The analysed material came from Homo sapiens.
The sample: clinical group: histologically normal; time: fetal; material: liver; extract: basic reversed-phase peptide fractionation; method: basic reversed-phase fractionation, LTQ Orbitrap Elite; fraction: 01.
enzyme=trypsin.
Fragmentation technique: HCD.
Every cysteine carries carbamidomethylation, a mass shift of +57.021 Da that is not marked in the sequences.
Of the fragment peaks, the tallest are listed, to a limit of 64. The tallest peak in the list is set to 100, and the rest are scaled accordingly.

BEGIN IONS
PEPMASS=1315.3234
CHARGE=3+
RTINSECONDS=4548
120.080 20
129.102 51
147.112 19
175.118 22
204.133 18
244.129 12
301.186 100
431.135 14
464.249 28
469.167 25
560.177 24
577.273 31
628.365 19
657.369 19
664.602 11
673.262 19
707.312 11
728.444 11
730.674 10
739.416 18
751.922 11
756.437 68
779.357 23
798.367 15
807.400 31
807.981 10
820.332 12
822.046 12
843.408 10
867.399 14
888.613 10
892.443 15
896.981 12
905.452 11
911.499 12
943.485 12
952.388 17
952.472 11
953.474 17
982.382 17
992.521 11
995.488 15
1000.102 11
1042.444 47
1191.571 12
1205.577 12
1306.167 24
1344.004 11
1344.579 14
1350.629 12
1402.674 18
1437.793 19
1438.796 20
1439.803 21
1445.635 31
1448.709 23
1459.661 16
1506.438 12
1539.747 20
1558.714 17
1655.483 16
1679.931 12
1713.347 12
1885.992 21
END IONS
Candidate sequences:
1) KNPFGLVPVLENSQGQLIYESAITCEYLDEAYPGK as its M+1 isotope - 90%
Calculated mass: 3941.9397 Da
Taxon: Homo sapiens
Observed mass: 3942.948 Da (M+1 peak)
Peak identities:
  120.08 imm. F
  129.10 y1-18
  147.11 y1
  204.13 y2
  301.19 y3
  464.25 y4
  657.37 b6
  728.44 a7
  739.42 b7-17
  756.44 b7
  779.36 y7
  892.44 y8
  911.50 b17^2
  1344.58 y11
  1445.64 y12
  1558.71 y13